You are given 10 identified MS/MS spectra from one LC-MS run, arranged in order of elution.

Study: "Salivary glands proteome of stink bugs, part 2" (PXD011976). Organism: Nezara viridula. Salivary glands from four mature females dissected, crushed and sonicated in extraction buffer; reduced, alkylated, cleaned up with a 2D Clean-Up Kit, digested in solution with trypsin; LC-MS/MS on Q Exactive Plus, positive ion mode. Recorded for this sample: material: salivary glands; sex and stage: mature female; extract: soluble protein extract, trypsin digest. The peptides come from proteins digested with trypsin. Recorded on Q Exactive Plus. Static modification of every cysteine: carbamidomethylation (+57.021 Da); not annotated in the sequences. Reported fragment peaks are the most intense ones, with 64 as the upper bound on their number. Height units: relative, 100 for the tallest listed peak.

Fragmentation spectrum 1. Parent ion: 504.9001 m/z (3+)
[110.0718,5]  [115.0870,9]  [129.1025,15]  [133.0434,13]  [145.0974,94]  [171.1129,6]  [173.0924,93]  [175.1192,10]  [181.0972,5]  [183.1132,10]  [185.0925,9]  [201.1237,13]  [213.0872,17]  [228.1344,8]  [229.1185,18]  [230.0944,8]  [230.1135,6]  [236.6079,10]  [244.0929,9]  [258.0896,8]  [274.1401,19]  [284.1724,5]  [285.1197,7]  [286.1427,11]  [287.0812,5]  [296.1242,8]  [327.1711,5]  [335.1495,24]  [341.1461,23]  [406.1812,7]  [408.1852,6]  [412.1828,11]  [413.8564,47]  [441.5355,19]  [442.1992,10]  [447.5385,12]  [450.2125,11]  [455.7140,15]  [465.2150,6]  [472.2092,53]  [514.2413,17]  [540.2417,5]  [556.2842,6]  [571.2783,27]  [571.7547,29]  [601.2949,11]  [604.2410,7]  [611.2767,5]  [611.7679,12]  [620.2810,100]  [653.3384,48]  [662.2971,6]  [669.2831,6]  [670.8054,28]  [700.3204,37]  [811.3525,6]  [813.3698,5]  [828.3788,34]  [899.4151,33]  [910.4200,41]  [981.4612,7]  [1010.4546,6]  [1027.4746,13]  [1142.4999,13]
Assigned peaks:
175.1192	y1 +R
335.1495	y2 +C
472.2092	y3 +H
236.6079	y3++
571.2783	y4 +V
286.1427	y4++
700.3204	y5 +E
828.3788	y6 +Q
899.4151	y7 +A
450.2125	y7++
1027.4746	y8 +Q
514.2413	y8++
1142.4999	y9 +D
571.7547	y9++
620.2810	y10++ +P
413.8564	y10+++
670.8054	y11++ +T
447.5385	y11+++
173.0924	b2 +TA
274.1401	b3 +T
813.3698	b8
811.3525	y6-NH3
406.1812	y6-NH3++
1010.4546	y8-NH3
611.2767	y10-H2O++
611.7679	y10-NH3++
662.2971	y11-NH3++
145.0974	a2
185.0925	internal-PD-CO
213.0872	internal-PD
244.0929	internal-DQ
341.1461	internal-PDQ
412.1828	internal-PDQA
540.2417	internal-PDQAQ
669.2831	internal-PDQAQE
110.0718	imm H
133.0434	imm C(cam)
Best match: TATPDQAQEVHCR (99%)
Precursor mass error: -0.1 ppm
Explained intensity: 74%
Bonds covered: 11 of 12
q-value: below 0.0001
From protein: Triosephosphate isomerase (NEZAVI_LOCUS5274, A0A9P0ECK9)
Residues: 260-272
Organism: Nezara viridula
Likely interfering peptide: LDGSCAPCPSGQHK (3+), giving b2 229.1185, y2 284.1724, y5 556.2842, b6 604.2410, y6 653.3384, y8 910.4200, y9 981.4612

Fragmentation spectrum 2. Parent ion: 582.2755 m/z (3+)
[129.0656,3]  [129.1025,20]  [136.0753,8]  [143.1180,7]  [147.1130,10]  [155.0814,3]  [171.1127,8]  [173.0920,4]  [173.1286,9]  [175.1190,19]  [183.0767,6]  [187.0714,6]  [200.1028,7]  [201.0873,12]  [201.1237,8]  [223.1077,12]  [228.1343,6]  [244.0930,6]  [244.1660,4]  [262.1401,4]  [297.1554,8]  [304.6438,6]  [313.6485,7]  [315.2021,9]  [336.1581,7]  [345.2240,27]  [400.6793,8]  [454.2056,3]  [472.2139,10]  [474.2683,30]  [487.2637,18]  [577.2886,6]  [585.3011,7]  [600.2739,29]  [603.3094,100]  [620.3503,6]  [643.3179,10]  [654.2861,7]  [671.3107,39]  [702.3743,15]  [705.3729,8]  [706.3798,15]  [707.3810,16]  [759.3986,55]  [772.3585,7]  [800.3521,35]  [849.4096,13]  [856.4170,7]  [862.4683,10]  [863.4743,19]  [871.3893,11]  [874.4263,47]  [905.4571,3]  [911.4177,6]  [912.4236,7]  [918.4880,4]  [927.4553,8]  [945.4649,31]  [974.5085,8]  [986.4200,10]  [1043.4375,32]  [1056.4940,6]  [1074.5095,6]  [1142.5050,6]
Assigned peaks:
175.1190	y1 +R
345.2240	y3 +GI
474.2683	y4 +E
603.3094	y5 +E
702.3743	y6 +V
759.3986	y7 +G
874.4263	y8 +D
945.4649	y9 +A
1074.5095	y10 +E
472.2139	b4
600.2739	b5 +Q
671.3107	b6 +A
336.1581	b6++
800.3521	b7 +E
400.6793	b7++
871.3893	b8 +A
986.4200	b9 +D
1043.4375	b10 +G
1142.5050	b11 +V
585.3011	y5-H2O
856.4170	y8-H2O
927.4553	y9-H2O
1056.4940	y10-H2O
454.2056	b4-H2O
654.2861	b6-NH3
643.3179	a6
772.3585	a7
143.1180	internal-GI-CO
171.1127	internal-GI
173.0920	internal-AE-CO
183.0767	internal-AE-H2O
187.0714	internal-AD
200.1028	internal-QA
201.0873	internal-AE
244.0930	internal-ADG
Best match: GREEQAEADGVEEGIR (99%)
Precursor mass error: +1.3 ppm
Explained intensity: 71%
Bonds covered: 11 of 15
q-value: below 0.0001
From protein: Myosin heavy chain (NEZAVI_LOCUS9245, A0A9P0HDG2)
Residues: 372-387
Organism: Nezara viridula

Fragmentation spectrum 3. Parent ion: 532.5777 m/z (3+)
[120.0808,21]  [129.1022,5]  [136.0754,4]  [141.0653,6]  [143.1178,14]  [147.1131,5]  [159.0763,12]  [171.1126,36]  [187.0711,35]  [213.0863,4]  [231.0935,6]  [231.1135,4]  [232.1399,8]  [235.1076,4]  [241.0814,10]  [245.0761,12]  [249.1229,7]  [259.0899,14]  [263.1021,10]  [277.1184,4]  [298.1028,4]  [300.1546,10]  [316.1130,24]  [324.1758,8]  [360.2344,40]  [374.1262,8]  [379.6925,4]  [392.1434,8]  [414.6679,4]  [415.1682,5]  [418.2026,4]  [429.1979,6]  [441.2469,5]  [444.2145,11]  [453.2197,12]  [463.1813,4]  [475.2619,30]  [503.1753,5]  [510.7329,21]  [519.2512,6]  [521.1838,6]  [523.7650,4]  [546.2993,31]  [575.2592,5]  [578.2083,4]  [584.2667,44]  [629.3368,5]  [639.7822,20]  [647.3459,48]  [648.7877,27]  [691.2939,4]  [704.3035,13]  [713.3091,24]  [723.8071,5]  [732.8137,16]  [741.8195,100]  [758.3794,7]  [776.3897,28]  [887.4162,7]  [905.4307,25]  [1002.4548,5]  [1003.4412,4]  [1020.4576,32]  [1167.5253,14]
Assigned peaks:
147.1131	y1 +K
360.2344	y3 +GR
475.2619	y4 +D
546.2993	y5 +A
647.3459	y6 +T
324.1758	y6++
776.3897	y7 +E
905.4307	y8 +E
453.2197	y8++
1020.4576	y9 +D
510.7329	y9++
1167.5253	y10 +F
584.2667	y10++
648.7877	y11++ +E
713.3091	y12++ +E
741.8195	y13++ +G
171.1126	b2 +LG
300.1546	b3 +E
429.1979	b4 +E
691.2939	b6 +FD
129.1022	y1-H2O
629.3368	y6-H2O
758.3794	y7-H2O
379.6925	y7-H2O++
887.4162	y8-H2O
444.2145	y8-H2O++
1002.4548	y9-H2O
575.2592	y10-H2O++
639.7822	y11-H2O++
704.3035	y12-H2O++
732.8137	y13-H2O++
143.1178	a2
159.0763	internal-GE-CO
187.0711	internal-GE
235.1076	internal-FD-CO
241.0814	internal-EE-H2O
245.0761	internal-DE
249.1229	internal-EF-CO
259.0899	internal-EE
263.1021	internal-FD
277.1184	internal-EF
298.1028	internal-GEE-H2O
316.1130	internal-GEE
392.1434	internal-EFD
463.1813	internal-GEEF
521.1838	internal-EEFD
120.0808	imm F
Best match: LGEEFDEETADGRK (99%)
Precursor mass error: +0.1 ppm
Explained intensity: 91%
Bonds covered: 12 of 13
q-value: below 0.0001
From protein: Fatty acid-binding protein, muscle (NEZAVI_LOCUS14213, A0A9P0MVU7)
Residues: 69-82
Organism: Nezara viridula

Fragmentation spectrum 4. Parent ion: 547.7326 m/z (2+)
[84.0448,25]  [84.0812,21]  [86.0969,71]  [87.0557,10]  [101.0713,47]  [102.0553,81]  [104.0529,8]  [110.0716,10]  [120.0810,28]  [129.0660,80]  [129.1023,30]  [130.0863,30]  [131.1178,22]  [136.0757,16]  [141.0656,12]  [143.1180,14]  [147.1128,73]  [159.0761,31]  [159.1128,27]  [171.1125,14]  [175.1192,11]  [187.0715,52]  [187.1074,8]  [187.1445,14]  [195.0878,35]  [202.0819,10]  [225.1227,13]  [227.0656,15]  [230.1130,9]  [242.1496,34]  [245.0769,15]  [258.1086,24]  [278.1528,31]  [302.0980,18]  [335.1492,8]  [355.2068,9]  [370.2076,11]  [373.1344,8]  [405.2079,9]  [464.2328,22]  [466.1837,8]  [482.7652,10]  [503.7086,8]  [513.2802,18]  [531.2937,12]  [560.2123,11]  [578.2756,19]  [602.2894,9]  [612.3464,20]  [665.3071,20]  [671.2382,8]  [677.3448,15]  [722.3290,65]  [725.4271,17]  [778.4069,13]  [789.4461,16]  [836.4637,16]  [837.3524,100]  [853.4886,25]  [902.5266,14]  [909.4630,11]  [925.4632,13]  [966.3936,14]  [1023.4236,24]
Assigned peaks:
147.1128	y1 +K
278.1528	y2 +M
464.2328	y3 +W
578.2756	y4 +N
665.3071	y5 +S
722.3290	y6 +G
837.3524	y7 +D
966.3936	y8 +E
1023.4236	y9 +G
129.0660	b2 +AG
258.1086	b3 +E
373.1344	b4 +D
129.1023	y1-H2O
130.0863	y1-NH3
101.0713	a2
230.1130	a3
302.0980	internal-GED
84.0448	imm E-H2O
84.0812	imm K-NH3
87.0557	imm N
102.0553	imm E
104.0529	imm M
Best match: AGEDGSNWMK (99%)
Precursor mass error: +0.7 ppm
Explained intensity: 51%
Bonds covered: 9 of 9
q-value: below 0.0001
From protein: Phosphatidylinositol diacylglycerol-lyase (NEZAVI_LOCUS3203, A0A9P0E645)
Residues: 28-37
Organism: Nezara viridula

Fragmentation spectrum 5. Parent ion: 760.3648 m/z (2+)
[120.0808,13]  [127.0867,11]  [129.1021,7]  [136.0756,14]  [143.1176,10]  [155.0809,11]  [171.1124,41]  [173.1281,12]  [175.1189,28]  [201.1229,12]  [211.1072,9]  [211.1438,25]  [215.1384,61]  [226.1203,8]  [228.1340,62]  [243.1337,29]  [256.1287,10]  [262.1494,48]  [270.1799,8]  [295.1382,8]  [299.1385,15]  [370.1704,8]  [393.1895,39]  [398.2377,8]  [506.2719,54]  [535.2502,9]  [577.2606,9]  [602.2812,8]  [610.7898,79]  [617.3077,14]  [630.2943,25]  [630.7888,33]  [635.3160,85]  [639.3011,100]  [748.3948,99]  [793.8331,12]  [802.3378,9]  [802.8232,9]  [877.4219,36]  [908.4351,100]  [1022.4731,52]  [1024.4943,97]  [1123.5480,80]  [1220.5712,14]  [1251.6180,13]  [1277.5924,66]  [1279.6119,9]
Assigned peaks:
175.1189	y1 +R
262.1494	y2 +S
393.1895	y3 +M
506.2719	y4 +L
635.3160	y5 +E
748.3948	y6 +I
908.4351	y7 +C
1022.4731	y8 +N
1220.5712	y10 +PT
610.7898	y10++
1277.5924	y11 +G
639.3011	y11++
243.1337	b2 +LE
617.3077	y5-H2O
602.2812	y10-NH3++
630.2943	y11-H2O++
630.7888	y11-NH3++
215.1384	a2
127.0867	internal-GP-CO
155.0809	internal-GP
256.1287	internal-GPT
370.1704	internal-GPTN
Best match: LEGPTNCIELMSR (99%)
Precursor mass error: -1.3 ppm
Explained intensity: 65%
Bonds covered: 10 of 12
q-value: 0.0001
From protein: UBX domain-containing protein (NEZAVI_LOCUS14174, A0A9P0HQV9)
Residues: 245-257
Organism: Nezara viridula
Likely interfering peptide: AVVQVFEGTSGIDAK (2+), giving b2 171.1124, b3 270.1799, b4 398.2377, y9 877.4219, y10 1024.4943, y12 1251.6180

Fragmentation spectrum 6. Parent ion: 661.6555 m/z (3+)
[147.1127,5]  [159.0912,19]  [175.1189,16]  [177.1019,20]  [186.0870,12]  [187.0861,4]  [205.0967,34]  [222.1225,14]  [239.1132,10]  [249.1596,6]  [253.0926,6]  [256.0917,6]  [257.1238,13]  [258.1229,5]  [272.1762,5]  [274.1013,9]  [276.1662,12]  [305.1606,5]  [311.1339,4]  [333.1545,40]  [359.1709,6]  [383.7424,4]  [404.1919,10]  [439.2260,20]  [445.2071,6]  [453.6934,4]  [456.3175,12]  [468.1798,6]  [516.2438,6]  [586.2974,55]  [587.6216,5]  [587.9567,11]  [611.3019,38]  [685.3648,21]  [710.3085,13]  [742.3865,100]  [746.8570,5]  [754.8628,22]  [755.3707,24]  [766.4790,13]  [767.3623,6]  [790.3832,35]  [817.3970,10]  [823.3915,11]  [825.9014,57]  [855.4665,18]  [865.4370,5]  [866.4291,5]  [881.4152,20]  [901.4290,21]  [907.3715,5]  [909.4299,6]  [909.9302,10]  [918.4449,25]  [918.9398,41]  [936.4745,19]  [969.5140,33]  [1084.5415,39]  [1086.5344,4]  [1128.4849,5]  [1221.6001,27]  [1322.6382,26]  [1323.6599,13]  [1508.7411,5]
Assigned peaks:
175.1189	y1 +R
276.1662	y2 +T
439.2260	y3 +Y
586.2974	y4 +F
685.3648	y5 +V
742.3865	y6 +G
855.4665	y7 +I
969.5140	y8 +N
1084.5415	y9 +D
1221.6001	y10 +H
611.3019	y10++
1322.6382	y11 +T
754.8628	y12++ +W
790.3832	y13++ +A
825.9014	y14++ +A
918.4449	y16++ +GQ
205.0967	b2 +FG
333.1545	b3 +Q
404.1919	b4 +A
1128.4849	b10
817.3970	y14-NH3++
909.4299	y16-H2O++
909.9302	y16-NH3++
187.0861	b2-H2O
177.1019	a2
305.1606	a3
186.0870	internal-GQ
239.1132	internal-TH
253.0926	internal-HD
257.1238	internal-GQA
258.1229	internal-AW
359.1709	internal-AWT
468.1798	internal-THDN
159.0912	imm W
755.3707	y12++ M+1
918.9398	y16++ M+1
Best match: FGQAAWTHDNIGVFYTR (99%)
Precursor mass error: +0.6 ppm
Explained intensity: 78%
Bonds covered: 16 of 16
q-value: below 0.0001
From protein: Prolyl endopeptidase (NEZAVI_LOCUS13936, A0A9P0HPH2)
Residues: 216-232
Organism: Nezara viridula

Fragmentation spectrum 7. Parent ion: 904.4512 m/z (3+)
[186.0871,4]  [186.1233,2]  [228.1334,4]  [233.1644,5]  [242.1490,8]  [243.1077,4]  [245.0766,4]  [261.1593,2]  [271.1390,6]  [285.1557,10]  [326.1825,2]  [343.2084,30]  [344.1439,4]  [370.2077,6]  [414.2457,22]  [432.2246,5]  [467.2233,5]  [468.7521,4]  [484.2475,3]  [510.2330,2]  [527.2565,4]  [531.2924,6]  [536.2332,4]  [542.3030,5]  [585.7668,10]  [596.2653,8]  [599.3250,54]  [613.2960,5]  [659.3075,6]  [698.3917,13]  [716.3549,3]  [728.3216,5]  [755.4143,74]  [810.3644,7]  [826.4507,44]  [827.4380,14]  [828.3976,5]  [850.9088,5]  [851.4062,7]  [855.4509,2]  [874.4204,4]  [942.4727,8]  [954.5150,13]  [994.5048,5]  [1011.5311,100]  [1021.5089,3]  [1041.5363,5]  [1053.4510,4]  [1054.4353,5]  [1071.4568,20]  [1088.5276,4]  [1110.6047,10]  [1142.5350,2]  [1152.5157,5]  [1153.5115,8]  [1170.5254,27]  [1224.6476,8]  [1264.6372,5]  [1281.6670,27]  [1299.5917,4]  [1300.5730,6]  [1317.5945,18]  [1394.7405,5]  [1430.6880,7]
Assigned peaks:
343.2084	y3 +PAR
414.2457	y4 +A
542.3030	y5 +Q
599.3250	y6 +G
698.3917	y7 +V
755.4143	y8 +G
826.4507	y9 +A
954.5150	y10 +Q
1011.5311	y11 +G
1110.6047	y12 +V
1224.6476	y13 +N
1281.6670	y14 +G
1394.7405	y15 +I
242.1490	b3 +AGI
370.2077	b4 +Q
484.2475	b5 +N
613.2960	b6 +E
728.3216	b7 +D
1071.4568	b10 +VDE
1170.5254	b11 +V
1317.5945	b12 +F
1430.6880	b13 +I
326.1825	y3-NH3
994.5048	y11-NH3
1264.6372	y14-NH3
467.2233	b5-NH3
596.2653	b6-NH3
810.3644	b8-NH3
1053.4510	b10-H2O
1054.4353	b10-NH3
1152.5157	b11-H2O
1153.5115	b11-NH3
1299.5917	b12-H2O
1300.5730	b12-NH3
1142.5350	a11
186.0871	internal-GQ
228.1334	internal-AGV
233.1644	internal-FI-CO
243.1077	internal-QN
245.0766	internal-ED
261.1593	internal-FI
271.1390	internal-GNV
285.1557	internal-IGN
344.1439	internal-EDV
432.2246	internal-FIGN
Best match: AGIQNEDVDEVFIGNVGQAGVGQAPAR (99%)
Precursor mass error: +0.3 ppm
Explained intensity: 86%
Bonds covered: 20 of 26
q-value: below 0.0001
From protein: acetyl-CoA C-acetyltransferase (NEZAVI_LOCUS11436, A0A9P0MTE5)
Residues: 63-89
Organism: Nezara viridula

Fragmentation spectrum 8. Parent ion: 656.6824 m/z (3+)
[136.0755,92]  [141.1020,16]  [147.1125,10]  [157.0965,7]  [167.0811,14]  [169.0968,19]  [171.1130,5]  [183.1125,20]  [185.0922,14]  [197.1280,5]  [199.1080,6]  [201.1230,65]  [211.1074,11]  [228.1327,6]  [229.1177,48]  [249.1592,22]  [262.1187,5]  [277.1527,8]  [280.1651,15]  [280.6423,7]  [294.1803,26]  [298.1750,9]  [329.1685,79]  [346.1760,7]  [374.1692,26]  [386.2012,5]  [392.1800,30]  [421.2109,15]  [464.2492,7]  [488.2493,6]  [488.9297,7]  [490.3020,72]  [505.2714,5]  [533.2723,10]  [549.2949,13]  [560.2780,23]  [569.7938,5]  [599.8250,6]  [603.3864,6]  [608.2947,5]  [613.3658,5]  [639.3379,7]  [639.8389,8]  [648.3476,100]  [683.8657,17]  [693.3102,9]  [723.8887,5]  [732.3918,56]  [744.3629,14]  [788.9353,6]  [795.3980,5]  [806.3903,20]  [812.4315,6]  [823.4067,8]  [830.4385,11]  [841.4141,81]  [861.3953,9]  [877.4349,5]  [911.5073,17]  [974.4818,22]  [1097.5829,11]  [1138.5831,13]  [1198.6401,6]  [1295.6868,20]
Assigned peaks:
147.1125	y1 +K
294.1803	y2 +F
197.1280	y3++ +V
490.3020	y4 +P
603.3864	y5 +I
911.5073	y8 +GNH
1097.5829	y9 +W
549.2949	y9++
1198.6401	y10 +T
599.8250	y10++
1295.6868	y11 +P
648.3476	y11++
683.8657	y12++ +A
732.3918	y13++ +P
788.9353	y14++ +L
229.1177	b2 +EV
392.1800	b3 +Y
277.1527	y2-NH3
639.3379	y11-H2O++
639.8389	y11-NH3++
211.1074	b2-H2O
374.1692	b3-H2O
201.1230	a2
141.1020	internal-PA-CO
169.0968	internal-PA
171.1130	internal-PT-CO
199.1080	internal-PT
693.3102	internal-PTWGNH
136.0755	imm Y
Best match: EVYLPAPTWGNHIPVFK (99%)
Precursor mass error: -2.6 ppm
Explained intensity: 59%
Bonds covered: 13 of 16
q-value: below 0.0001
From protein: Aspartate aminotransferase (NEZAVI_LOCUS2797, A0A9P0E144)
Residues: 150-166
Organism: Nezara viridula

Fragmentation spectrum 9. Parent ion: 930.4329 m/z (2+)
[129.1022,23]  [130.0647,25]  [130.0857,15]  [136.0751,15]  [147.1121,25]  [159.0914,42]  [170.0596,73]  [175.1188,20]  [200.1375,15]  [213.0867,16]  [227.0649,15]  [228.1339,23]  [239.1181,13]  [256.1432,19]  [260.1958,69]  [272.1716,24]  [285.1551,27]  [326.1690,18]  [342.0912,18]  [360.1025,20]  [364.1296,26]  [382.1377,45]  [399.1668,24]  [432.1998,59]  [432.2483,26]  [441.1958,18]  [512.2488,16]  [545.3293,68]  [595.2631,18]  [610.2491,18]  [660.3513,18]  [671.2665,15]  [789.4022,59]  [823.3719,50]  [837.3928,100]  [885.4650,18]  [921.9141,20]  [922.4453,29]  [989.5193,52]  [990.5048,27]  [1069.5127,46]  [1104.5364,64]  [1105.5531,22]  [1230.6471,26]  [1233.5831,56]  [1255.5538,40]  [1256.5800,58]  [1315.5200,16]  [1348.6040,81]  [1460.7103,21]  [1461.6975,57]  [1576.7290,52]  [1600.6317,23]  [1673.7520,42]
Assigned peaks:
147.1121	y1 +K
260.1958	y2 +L
432.2483	y4 +GD
545.3293	y5 +L
660.3513	y6 +D
789.4022	y7 +E
989.5193	y9 +SI
1104.5364	y10 +D
1233.5831	y11 +E
1348.6040	y12 +D
1461.6975	y13 +I
1576.7290	y14 +D
1673.7520	y15 +P
837.3928	y15++
399.1668	b3 +WPD
512.2488	b4 +I
1315.5200	b11
129.1022	y1-H2O
130.0857	y1-NH3
885.4650	y8-NH3
256.1432	a2
921.9141	parent-NH3++
213.0867	internal-PD
326.1690	internal-PDI
342.0912	internal-DED-H2O
360.1025	internal-DED
441.1958	internal-PDID
159.0914	imm W
Best match: WPDIDEDSIEDLGDLK (99%)
Precursor mass error: +2.1 ppm
Explained intensity: 58%
Bonds covered: 13 of 15
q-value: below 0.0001
From protein: Density-regulated protein (NEZAVI_LOCUS6984, A0A9P0H7X0)
Residues: 152-167
Organism: Nezara viridula

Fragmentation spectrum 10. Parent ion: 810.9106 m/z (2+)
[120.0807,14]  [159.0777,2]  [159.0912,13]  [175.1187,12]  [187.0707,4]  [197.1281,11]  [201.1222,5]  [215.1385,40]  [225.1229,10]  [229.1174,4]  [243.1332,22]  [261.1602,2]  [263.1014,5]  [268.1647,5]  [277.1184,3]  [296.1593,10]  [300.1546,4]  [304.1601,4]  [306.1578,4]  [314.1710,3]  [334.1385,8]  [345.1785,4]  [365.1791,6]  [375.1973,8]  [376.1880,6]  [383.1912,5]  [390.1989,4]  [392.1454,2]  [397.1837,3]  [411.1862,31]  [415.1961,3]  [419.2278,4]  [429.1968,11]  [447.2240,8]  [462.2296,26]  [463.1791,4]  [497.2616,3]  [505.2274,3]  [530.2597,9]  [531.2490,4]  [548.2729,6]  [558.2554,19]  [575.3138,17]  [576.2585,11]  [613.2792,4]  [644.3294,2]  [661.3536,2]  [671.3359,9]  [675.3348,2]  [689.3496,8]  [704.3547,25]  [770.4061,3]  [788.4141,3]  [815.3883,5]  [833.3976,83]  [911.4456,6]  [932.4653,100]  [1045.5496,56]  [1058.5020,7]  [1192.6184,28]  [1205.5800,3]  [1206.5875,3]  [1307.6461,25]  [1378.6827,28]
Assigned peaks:
175.1187	y1 +R
304.1601	y2 +E
375.1973	y3 +A
462.2296	y4 +S
575.3138	y5 +I
704.3547	y6 +E
833.3976	y7 +E
932.4653	y8 +V
1045.5496	y9 +L
1192.6184	y10 +F
1307.6461	y11 +D
1378.6827	y12 +A
243.1332	b2 +EL
314.1710	b3 +A
429.1968	b4 +D
689.3496	b6 +FL
788.4141	b7 +V
815.3883	y7-H2O
225.1229	b2-H2O
296.1593	b3-H2O
411.1862	b4-H2O
558.2554	b5-H2O
671.3359	b6-H2O
770.4061	b7-H2O
215.1385	a2
661.3536	a6
159.0777	internal-SA
187.0707	internal-AD
201.1222	internal-IS
229.1174	internal-VE
261.1602	internal-FL
263.1014	internal-DF
300.1546	internal-LAD
334.1385	internal-ADF
376.1880	internal-DFL
447.2240	internal-LADF
120.0807	imm F
Best match: ELADFLVEEISAER (99%)
Precursor mass error: +1.5 ppm
Explained intensity: 83%
Bonds covered: 12 of 13
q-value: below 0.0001
From protein: Complement component 1 Q subcomponent-binding protein, mitochondrial (NEZAVI_LOCUS13643, A0A9P0HNL5)
Residues: 96-109
Organism: Nezara viridula